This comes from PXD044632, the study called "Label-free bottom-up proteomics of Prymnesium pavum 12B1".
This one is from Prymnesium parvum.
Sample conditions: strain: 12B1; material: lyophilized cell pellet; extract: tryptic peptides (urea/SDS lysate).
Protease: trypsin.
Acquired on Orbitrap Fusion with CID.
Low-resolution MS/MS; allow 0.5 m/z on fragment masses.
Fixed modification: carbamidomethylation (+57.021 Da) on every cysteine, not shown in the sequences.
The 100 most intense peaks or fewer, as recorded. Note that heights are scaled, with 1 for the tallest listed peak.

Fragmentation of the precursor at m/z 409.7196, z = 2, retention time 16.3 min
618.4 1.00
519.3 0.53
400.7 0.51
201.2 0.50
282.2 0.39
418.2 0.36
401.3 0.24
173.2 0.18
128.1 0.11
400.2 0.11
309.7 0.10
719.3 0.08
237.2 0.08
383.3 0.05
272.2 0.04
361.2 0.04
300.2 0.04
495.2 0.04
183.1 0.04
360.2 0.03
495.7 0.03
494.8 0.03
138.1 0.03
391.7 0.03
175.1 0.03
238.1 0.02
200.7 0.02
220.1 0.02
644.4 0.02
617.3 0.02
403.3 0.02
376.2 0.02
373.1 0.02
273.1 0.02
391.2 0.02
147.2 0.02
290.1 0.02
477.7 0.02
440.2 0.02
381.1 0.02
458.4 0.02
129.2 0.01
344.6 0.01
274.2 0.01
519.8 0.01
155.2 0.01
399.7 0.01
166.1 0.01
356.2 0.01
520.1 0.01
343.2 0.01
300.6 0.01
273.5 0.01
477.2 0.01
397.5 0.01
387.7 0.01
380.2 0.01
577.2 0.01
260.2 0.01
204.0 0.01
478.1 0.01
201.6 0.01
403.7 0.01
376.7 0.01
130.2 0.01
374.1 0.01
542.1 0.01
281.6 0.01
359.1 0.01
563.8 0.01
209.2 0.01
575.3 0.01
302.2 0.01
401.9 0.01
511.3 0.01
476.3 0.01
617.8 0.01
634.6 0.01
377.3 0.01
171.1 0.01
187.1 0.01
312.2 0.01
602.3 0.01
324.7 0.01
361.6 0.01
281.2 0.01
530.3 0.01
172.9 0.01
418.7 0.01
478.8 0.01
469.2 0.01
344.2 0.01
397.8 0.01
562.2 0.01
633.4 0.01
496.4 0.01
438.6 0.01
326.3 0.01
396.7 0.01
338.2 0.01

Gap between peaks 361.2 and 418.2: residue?
Observed difference: 57.0. Matching residue: glycine (G). Residue mass: 57.0.

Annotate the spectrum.
175.1: y1
361.2: y3
418.2: y4
519.3: y5
618.4: y6
309.7: y6^2
719.3: y7
360.2: y7^2
201.2: b2
300.2: b3
400.2: y4-18
200.7: y4-18^2
183.1: b2-18
282.2: b3-18
383.3: b4-18
173.2: a2
400.7: precursor-18^2

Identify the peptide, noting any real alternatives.
VTVTGADR
Match probability: 99%
Not ruled out: none